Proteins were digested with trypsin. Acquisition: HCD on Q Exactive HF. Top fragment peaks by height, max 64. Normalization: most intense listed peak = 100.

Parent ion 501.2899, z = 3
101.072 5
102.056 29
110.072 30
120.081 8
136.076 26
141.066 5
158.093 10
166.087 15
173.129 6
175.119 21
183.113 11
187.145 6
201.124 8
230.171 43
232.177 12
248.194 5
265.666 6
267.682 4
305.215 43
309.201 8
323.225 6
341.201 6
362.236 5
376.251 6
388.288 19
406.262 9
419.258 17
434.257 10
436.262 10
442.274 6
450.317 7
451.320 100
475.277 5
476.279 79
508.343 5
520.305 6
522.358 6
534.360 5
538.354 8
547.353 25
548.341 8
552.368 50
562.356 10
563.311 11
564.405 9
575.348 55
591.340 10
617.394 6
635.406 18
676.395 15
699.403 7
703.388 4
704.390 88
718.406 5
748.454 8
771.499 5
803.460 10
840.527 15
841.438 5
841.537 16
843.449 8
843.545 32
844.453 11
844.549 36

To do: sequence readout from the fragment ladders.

The neutral mass of the precursor (m/z 501.2899, 3+) is 1500.848 Da.

Here is the y series, read from the C-terminus and starting from water plus a proton (19.018):
y1 451.320: +432.302 = K(+304.21)
y2 552.368: +101.048 = T
y3 699.403: +147.035 = M(+15.99)
The whole peptide (MH+) lies 802.45 above the last y ion, matching a gap, left open

Start at 1.007 (a proton) and follow the b series from the N-terminus:
b1 419.258: +418.251 = N with the terminal +304.21
b2 476.279: +57.021 = G
b3 575.348: +99.069 = V
b4 704.390: +129.042 = E
b5 803.460: +99.070 = V
What remains between the final b ion and the whole peptide (MH+, less water)? 680.38 = a gap, left open

Record: peptide (tmtpro)-NGVEVM(ox)TK(tmtpro), matched; mass 1500.847 Da, calculated.

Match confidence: 0.99
Peaks accounted for: 451.32 = y1+, 552.37 = y2+, 699.40 = y3+, 419.26 = b1+, 476.28 = b2+, 575.35 = b3+, 704.39 = b4+, 803.46 = b5+, 534.36 = y2-H2O+, 267.68 = y2-H2O++, 635.41 = y3-CH4SO+, 341.20 = y3-H2O++, 547.35 = a3+, 676.40 = a4+, 102.06 = E immonium, 305.22 = tag ion